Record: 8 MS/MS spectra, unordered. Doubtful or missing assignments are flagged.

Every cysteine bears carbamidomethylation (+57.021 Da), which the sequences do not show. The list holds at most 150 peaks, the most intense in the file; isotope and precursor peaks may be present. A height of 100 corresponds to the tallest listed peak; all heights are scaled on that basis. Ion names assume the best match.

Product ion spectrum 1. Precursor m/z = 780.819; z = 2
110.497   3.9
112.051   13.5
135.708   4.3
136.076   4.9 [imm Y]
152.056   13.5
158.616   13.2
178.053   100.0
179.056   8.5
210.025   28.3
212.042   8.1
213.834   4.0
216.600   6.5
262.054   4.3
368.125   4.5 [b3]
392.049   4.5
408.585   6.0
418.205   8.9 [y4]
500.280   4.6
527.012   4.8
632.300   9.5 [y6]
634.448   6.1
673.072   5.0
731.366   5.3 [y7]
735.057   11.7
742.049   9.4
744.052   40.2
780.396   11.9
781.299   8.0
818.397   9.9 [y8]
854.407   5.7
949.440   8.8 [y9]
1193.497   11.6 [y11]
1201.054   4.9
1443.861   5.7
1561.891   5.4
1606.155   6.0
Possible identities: {"M[+15.9949]GYDEMSVVDGEGR": "90%"}

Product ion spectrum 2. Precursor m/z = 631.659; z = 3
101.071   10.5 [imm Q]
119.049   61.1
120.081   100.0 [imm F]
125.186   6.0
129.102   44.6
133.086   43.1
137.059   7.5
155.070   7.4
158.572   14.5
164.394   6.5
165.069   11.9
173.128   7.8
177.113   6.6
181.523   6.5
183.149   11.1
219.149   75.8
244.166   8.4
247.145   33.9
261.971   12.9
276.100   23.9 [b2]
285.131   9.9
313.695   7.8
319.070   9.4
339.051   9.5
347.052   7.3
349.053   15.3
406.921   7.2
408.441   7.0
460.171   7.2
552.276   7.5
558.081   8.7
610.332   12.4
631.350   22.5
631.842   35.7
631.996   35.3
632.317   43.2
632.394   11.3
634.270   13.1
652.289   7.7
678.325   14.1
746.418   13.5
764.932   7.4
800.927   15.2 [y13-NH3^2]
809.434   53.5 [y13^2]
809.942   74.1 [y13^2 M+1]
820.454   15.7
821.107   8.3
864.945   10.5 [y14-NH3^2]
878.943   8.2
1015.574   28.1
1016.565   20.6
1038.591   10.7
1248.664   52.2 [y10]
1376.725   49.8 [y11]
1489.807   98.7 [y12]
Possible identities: {"M[+15.9949]QQLQNIIETAFERR": "90%"}

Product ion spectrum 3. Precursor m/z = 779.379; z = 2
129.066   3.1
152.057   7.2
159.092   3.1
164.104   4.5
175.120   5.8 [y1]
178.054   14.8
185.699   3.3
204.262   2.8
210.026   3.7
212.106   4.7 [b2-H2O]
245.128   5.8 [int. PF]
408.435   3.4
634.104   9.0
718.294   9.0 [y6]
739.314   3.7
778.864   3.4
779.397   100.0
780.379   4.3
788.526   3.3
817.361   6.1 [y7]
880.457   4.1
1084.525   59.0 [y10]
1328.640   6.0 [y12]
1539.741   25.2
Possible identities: {"QTPFPGIVPDESDR": "90%"}

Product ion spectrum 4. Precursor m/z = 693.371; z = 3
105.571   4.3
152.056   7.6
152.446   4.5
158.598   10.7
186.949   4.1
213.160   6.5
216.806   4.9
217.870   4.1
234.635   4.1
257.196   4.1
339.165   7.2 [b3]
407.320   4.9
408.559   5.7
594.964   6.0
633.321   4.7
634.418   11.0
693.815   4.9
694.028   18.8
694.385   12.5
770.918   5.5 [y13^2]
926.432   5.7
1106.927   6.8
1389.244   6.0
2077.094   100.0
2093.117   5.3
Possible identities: {"[-17.0265]-QNLAQVERTPDQVKEIAR": "60%", "none of these": "40%"}

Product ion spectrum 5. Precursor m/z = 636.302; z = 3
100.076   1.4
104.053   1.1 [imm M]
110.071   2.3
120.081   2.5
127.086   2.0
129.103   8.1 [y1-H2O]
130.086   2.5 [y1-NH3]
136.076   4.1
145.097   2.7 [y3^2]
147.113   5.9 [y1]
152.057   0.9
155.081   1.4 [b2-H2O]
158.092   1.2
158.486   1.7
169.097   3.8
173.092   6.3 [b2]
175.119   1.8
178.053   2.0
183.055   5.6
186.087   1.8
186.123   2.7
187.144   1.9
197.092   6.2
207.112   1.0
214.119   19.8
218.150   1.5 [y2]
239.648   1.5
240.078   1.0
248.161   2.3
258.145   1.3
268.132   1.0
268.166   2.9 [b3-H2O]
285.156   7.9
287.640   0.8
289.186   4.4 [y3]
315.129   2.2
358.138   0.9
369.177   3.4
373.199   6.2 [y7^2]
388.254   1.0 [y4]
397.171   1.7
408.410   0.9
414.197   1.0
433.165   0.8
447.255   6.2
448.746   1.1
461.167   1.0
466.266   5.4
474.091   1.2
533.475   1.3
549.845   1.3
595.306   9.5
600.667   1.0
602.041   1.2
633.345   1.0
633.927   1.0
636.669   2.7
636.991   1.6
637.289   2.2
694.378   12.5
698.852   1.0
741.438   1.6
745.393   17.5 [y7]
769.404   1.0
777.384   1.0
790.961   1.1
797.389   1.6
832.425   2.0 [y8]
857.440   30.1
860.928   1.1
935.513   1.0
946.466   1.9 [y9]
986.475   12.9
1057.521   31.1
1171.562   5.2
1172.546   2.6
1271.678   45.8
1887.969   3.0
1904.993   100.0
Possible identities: {"ATIDGLENM[+15.9949]NSPEMVAAK": "90%"}

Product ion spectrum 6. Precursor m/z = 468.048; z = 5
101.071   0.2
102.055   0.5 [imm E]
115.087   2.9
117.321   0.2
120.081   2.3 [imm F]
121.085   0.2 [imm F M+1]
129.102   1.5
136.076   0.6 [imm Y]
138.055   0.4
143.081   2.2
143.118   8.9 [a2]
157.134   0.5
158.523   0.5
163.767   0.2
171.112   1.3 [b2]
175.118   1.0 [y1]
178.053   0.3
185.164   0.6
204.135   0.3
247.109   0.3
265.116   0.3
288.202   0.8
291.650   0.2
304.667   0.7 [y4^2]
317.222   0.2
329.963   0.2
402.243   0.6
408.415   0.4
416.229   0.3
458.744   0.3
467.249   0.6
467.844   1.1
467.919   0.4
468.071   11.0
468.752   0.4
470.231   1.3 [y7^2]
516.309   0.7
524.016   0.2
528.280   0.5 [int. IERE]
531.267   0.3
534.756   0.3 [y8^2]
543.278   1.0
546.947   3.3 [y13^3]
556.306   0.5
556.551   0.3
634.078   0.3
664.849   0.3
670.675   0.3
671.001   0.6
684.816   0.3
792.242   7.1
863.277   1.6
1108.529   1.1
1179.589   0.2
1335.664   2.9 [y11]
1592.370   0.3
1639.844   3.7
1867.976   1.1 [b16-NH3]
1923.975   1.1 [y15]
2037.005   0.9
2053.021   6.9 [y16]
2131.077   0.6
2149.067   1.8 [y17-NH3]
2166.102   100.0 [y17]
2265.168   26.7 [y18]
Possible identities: {"AVIEREFRPGIETTERNYR": "90%"}

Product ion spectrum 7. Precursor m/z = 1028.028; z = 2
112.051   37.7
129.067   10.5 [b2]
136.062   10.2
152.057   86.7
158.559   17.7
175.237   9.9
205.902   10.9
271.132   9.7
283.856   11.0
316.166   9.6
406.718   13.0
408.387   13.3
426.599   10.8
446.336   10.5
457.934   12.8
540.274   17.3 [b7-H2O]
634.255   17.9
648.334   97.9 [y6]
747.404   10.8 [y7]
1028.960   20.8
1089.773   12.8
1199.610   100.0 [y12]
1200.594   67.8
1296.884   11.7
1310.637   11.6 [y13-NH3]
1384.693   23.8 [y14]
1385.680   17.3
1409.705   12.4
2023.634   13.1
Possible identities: {"AGSGALTLGQPNSPGVPADFAK": "60%", "none of these": "40%"}

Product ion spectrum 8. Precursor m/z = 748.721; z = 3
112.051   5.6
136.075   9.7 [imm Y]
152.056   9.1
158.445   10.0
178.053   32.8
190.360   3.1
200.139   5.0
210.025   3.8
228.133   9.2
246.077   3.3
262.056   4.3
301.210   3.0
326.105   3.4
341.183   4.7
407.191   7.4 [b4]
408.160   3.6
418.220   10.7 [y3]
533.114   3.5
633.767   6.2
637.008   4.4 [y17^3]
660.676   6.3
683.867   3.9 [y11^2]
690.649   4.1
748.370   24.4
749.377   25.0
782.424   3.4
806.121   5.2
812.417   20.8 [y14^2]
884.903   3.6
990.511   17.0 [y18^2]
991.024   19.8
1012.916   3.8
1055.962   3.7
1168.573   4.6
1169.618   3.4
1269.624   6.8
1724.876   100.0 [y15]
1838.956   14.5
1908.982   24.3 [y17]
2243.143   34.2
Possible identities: {"YTAAITGAEGKIHRLEDWGR": "90%"}

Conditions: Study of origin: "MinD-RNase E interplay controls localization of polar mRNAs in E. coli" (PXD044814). The biological material was derived from Escherichia coli. The peptides result from digestion with trypsin. Tandem mass spectra were obtained on Q Exactive Plus. Where isotope peaks gave a fragment's charge, it was converted to its singly charged m/z.